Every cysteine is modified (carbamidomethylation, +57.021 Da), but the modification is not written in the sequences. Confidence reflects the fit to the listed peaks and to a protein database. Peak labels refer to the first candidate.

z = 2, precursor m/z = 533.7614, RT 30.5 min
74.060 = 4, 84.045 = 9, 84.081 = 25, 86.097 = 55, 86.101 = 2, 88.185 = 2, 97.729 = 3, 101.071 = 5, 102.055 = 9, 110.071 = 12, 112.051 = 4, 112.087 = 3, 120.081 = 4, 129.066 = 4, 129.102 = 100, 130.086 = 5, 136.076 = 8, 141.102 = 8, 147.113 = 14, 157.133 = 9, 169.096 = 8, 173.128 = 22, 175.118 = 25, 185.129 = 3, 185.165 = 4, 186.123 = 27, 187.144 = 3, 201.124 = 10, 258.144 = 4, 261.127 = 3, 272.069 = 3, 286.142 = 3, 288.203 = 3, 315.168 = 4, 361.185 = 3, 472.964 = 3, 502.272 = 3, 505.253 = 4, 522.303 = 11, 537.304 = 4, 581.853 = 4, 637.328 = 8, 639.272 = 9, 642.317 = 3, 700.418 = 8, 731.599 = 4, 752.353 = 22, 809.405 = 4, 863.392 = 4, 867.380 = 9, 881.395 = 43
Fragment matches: imm. L/I (86.097) | y7 (881.395) | b2 (186.123) | y1 (175.118) | imm. K-NH3 (84.081) | y6 (752.353) | y4 (522.303) | imm. E-H2O (84.045) | imm. E (102.055) | b2-NH3 (169.096) | y5 (637.328) | y8^2 (505.253) | b3 (315.168) | y7-H2O (863.392) | imm. F (120.081) | y2 (288.203) | imm. R-NH3 (112.087)
Rank 1: GKEDDSFLR
How sure: 0.99
Modified residues: none; Elemental formula: C45H71N13O17; Precursor mass error: -0.8 ppm; Matched intensity: 47%; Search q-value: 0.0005; Protein: DNA-directed RNA polymerase I subunit RPA2 (POLR1B, Q9H9Y6); Location: 271-279; Taxon: Homo sapiens; Precursor neutral mass: 1065.508 Da; Residues the ladder does not order: S6-F7

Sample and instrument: Organism of origin: Homo sapiens. Sample details: strain: M9-ENL1; material: cell lysate; extract: neutravidin pull-down with biotinylated micheliolide probe. The proteins were cleaved with trypsin. MS/MS on Q Exactive Plus, fragmentation by HCD.